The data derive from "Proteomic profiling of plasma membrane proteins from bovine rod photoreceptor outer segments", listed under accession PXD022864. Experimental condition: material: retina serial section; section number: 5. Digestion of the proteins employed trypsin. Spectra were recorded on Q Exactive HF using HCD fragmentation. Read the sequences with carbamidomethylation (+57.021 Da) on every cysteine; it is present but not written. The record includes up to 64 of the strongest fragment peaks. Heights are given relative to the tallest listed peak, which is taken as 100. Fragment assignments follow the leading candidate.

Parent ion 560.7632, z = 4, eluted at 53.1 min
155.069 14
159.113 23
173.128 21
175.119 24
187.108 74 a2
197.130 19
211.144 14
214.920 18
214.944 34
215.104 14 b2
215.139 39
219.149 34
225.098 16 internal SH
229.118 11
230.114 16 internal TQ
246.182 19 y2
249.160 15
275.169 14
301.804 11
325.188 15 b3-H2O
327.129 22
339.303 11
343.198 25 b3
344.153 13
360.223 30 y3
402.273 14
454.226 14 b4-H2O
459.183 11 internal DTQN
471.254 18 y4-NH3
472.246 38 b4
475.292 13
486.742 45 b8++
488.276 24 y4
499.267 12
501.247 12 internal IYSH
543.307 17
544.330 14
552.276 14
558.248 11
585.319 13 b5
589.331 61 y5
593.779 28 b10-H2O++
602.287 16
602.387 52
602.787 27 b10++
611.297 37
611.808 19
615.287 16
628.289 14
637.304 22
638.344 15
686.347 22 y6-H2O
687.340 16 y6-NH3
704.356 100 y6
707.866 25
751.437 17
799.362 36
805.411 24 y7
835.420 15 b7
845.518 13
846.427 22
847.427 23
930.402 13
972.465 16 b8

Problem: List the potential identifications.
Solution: DVKEIYSHMTCATDTQNVK (prob. 99%)

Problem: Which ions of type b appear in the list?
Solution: b2, b3, b4, b5, b7, b8 and b10.